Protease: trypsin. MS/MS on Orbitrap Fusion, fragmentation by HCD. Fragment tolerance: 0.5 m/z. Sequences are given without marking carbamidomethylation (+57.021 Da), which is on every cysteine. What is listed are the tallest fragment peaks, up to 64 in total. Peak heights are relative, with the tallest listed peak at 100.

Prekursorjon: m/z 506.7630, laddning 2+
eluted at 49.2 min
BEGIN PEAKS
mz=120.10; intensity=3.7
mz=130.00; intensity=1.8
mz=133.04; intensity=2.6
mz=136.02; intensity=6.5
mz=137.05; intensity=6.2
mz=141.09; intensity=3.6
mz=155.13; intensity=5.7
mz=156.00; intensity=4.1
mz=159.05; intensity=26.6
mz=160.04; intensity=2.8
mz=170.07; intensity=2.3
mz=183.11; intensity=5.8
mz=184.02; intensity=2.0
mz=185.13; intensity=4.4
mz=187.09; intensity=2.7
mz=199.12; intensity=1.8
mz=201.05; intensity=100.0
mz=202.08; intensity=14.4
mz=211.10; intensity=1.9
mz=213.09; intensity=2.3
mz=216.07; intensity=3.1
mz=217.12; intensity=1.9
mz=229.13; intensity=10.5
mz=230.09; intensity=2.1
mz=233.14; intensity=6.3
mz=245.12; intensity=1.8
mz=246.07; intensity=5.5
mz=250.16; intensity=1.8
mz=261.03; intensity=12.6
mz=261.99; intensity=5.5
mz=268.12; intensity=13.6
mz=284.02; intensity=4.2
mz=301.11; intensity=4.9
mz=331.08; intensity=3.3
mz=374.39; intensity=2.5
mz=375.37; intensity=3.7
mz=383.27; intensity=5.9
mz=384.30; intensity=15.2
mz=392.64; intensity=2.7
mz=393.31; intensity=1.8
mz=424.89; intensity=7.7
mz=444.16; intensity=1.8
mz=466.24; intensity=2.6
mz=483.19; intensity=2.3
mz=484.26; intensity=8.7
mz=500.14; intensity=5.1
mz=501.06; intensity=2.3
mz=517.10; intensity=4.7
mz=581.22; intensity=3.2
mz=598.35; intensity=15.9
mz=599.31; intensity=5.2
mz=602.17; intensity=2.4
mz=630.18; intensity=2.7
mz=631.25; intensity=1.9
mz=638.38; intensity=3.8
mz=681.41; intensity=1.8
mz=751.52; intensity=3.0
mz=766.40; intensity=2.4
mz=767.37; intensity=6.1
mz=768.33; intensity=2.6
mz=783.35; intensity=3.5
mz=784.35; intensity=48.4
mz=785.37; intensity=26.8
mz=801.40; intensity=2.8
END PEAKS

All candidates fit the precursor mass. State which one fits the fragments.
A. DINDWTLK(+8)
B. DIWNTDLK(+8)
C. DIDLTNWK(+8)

(B)
b and y ions that find a matching peak: 5 for A, 9 for B and 4 for C.

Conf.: near certain
Fragment matches: 155.13: y1; 159.05: imm(W); 201.05: a2; 211.10: b2-H2O; 229.13: b2; 250.16: y2-H2O; 268.12: y2; 383.27: y3; 466.24: y4-H2O; 484.26: y4; 598.35: y5; 599.31: y5 iso1; 766.40: y6-H2O; 767.37: y6-NH3; 768.33: y6-NH3 iso1; 784.35: y6; 785.37: y6 iso1